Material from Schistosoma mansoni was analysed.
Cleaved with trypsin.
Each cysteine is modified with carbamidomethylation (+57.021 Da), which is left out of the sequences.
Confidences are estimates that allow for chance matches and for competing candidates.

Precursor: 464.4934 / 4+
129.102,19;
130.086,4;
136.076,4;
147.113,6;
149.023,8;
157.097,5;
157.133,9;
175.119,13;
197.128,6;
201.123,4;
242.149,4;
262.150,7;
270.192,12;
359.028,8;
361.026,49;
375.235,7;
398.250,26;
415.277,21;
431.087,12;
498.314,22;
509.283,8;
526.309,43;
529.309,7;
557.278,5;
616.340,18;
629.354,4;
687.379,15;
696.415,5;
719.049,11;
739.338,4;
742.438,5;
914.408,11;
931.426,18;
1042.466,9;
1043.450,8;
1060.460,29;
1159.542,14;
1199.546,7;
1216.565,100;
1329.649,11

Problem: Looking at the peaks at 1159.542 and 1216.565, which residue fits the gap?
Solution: Here the gap is 57.023, a match for glycine (G) with its residue mass of 57.021.

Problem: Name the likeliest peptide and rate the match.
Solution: RLQQIGVENNEENRR
Reliability: 99%

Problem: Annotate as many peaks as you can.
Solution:
129.10: int. GV-CO
157.10: int. GV
175.12: y(1)
270.19: b(2)
398.25: b(3)
498.31: a(4)
509.28: b(4)-NH3
526.31: b(4)
557.28: y(4)-NH3
696.42: b(6)
914.41: y(7)-NH3
931.43: y(7)
1042.47: y(8)-H2O
1043.45: y(8)-NH3
1159.54: y(9)
1199.55: y(10)-NH3
1216.57: y(10)
1329.65: y(11)
Further peaks fit a co-eluting peptide: GALASSAPVR (2+), giving b(3) 242.15, y(5) 529.31, y(6) 616.34, y(7) 687.38